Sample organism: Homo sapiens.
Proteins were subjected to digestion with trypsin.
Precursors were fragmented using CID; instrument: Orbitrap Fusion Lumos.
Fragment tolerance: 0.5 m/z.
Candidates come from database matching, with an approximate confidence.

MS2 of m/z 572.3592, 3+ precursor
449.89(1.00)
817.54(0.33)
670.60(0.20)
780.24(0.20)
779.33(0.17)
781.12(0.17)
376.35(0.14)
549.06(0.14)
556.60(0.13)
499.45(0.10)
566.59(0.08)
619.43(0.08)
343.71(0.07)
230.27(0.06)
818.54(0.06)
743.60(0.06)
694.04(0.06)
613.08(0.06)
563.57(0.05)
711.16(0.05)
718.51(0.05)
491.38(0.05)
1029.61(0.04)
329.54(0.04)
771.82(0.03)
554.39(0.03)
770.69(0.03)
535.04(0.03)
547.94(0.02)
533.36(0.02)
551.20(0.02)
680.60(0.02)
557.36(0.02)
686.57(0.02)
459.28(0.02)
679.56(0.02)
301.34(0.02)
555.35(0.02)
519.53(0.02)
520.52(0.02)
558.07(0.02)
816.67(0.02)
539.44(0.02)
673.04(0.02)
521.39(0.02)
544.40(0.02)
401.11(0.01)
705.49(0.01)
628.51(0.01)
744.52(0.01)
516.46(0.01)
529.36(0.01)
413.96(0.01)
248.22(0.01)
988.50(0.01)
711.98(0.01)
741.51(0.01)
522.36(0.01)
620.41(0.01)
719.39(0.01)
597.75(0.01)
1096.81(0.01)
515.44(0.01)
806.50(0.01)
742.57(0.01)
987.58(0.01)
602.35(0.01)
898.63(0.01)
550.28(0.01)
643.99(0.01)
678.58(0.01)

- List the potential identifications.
    [TMT6plex]-VK[TMT6plex]PDVVQDK[TMT6plex] (99%)

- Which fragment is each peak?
  449.89 b4++
817.54 y5
670.60 b8++
376.35 y1
549.06 b6++
499.45 b5++
566.59 p-H2O+++
619.43 y3
818.54 y5 M+1
694.04 y8++
613.08 b7++
718.51 y4
491.38 y2
1029.61 y7
686.57 b2
620.41 y3 M+1
719.39 y4 M+1

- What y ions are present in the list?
  y1, y2, y3, y4, y5, y7 and y8.

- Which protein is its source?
  RRP15-like protein (RRP15, Q9Y3B9), residues 148 to 156.

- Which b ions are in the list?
  b2, b4, b5, b6, b7 and b8.